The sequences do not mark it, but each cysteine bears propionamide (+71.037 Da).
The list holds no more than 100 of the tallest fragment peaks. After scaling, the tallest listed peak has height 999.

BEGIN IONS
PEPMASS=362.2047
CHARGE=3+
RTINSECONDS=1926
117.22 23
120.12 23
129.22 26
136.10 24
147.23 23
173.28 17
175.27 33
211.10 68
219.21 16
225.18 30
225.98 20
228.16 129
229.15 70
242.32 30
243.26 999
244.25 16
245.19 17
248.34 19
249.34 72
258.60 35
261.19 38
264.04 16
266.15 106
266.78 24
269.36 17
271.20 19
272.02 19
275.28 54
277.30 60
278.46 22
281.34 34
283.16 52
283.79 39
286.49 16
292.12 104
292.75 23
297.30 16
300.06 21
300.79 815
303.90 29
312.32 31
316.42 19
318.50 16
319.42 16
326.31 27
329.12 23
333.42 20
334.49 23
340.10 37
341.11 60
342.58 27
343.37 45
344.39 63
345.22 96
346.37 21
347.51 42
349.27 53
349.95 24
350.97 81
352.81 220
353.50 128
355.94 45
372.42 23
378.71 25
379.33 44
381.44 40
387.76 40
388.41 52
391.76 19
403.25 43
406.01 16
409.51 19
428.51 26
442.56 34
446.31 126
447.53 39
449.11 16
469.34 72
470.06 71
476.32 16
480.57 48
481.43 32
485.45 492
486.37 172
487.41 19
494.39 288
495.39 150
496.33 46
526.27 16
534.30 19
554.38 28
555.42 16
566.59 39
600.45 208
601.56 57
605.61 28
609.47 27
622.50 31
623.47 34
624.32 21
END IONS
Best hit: NKELDPIQK (0.95)
Elemental formula: C47H81N13O16
Theoretical neutral mass: 1083.5924 Da
Precursor mass error: -0.1 ppm
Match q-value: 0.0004
Protein match: ATP synthase peripheral stalk subunit F6, mitochondrial (ATP5PF, P18859)
Protein positions: 33-41
Peptide ends: one end was not made by the enzyme
Order taken from the database: N1-D5
Peaks accounted for: y1 (147.23), y2 (275.28), y5++ or b5++ (300.79), y3 (388.41), y4 (485.45), y4 iso1 (486.37), y5 or b5 (600.45)

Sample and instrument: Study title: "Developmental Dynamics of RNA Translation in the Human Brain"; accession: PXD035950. Sample species: Homo sapiens. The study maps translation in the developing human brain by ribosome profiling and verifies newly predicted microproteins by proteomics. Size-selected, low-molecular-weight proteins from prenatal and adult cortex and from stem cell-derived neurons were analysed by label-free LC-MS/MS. Recorded for this sample: material: neurons. Proteins were subjected to digestion with trypsin. Fragmentation: CID; instrument: LTQ Orbitrap Velos. The fragment scans are low resolution (about ±0.5 m/z).